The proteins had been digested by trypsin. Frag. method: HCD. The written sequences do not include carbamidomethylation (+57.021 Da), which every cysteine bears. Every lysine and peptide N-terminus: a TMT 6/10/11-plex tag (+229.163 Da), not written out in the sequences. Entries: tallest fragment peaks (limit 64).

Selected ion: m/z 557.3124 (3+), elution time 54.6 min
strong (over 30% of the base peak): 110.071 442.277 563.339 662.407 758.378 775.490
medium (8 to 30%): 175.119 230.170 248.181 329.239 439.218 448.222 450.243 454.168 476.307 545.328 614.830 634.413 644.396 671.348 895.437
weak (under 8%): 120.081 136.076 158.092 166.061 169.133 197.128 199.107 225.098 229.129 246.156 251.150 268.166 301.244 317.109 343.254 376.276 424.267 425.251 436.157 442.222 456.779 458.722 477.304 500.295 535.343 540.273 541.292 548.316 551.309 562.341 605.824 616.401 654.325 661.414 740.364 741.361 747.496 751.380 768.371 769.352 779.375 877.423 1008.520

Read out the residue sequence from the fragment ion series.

The precursor has m/z 557.3124 and charge 3+, which gives a neutral mass of 1668.915 Da.

The y series goes from the C-terminus, and its starting value is water plus a proton (19.018):
y1 175.119: +156.101 = R
y2 246.156: +71.037 = A
y4 442.277: +196.121 = perhaps P + V (order unknown)
y6 671.348: +229.071 = perhaps D + N (order unknown)
y7 758.378: +87.030 = S
y8 895.437: +137.059 = H
y9 1008.520: +113.083 = L/I
The whole peptide (MH+) lies 661.40 above the last y ion, matching a gap, not read here

b ions: N-terminus first, starting mass one proton (1.007):
b1 329.239: +328.232 = V with the terminal +229.16
b2 476.307: +147.068 = F
b3 563.339: +87.032 = S
b4 662.407: +99.068 = V
b5 775.490: +113.083 = L/I

Sequence with mass gaps: VFSVLHS[229.071][196.121]AR. Each L may be isoleucine.

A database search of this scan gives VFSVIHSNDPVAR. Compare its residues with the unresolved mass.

229.071 = ND (calculated 229.070)
196.121 = PV (calculated 196.121)
Its calculated mass is 1668.915 Da, and the precursor gives 1668.915.

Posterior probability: 99%
Fragment assignments: 175.119 y1; 246.156 y2; 442.277 y4; 671.348 y6; 758.378 y7; 895.437 y8; 448.222 y8 2+; 1008.520 y9; 329.239 b1; 476.307 b2; 563.339 b3; 662.407 b4; 775.490 b5; 456.779 b6 2+; 500.295 b7 2+; 614.830 b9 2+; 158.092 y1-NH3; 229.129 y2-NH3; 424.267 y4-H2O; 425.251 y4-NH3; 540.273 y5-NH3; 654.325 y6-NH3; 740.364 y7-H2O; 877.423 y8-H2O; 439.218 y8-H2O 2+; 545.328 b3-H2O; 644.396 b4-H2O; 548.316 b8-H2O 2+; 605.824 b9-H2O 2+; 301.244 a1; 535.343 a3; 634.413 a4; 747.496 a5; 551.309 p-H2O 3+; 169.133 int(PV-CO); 197.128 int(PV); 225.098 int(HS); 251.150 int(IH); 268.166 int(PVA); 317.109 int(SND); 454.168 int(HSND); 110.071 imm H; 120.081 imm F; 230.170 tag ion